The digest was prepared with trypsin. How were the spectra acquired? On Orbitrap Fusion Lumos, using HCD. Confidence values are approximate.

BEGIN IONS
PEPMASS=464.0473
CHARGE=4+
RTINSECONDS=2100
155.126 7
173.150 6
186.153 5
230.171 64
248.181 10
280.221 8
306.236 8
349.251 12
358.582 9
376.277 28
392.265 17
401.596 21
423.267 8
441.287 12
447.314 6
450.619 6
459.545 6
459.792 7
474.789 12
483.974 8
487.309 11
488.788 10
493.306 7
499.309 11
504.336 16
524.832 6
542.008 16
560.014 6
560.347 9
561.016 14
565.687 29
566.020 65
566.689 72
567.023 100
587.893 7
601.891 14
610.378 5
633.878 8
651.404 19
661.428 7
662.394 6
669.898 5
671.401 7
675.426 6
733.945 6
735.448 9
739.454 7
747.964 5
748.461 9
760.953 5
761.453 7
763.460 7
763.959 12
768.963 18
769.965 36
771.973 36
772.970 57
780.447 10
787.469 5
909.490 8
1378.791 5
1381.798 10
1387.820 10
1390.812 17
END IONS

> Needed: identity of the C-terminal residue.
It is lysine (K).

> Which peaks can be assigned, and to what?
230.171 is whole tag, 358.582 is b3+++, 376.277 is y1+, 401.596 is b4+++, 450.619 is b5+++, 459.545 is precursor-H2O++++, 459.792 is precursor-NH3++++, 487.309 is y2-NH3+, 493.306 is b6+++, 504.336 is y2+, 601.891 is b4++, 633.878 is y6++, 651.404 is y3+, 675.426 is b5++, 739.454 is b6++, 780.447 is y4+, 909.490 is y5+

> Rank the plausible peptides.
1. (+229.16)-K(+229.16)K(+229.16)EEFQK(+229.16), confident, 99%

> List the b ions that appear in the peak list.
b3, b4, b5 and b6.

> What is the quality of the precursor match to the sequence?
The expected m/z is 464.0471, making the error +0.4 ppm.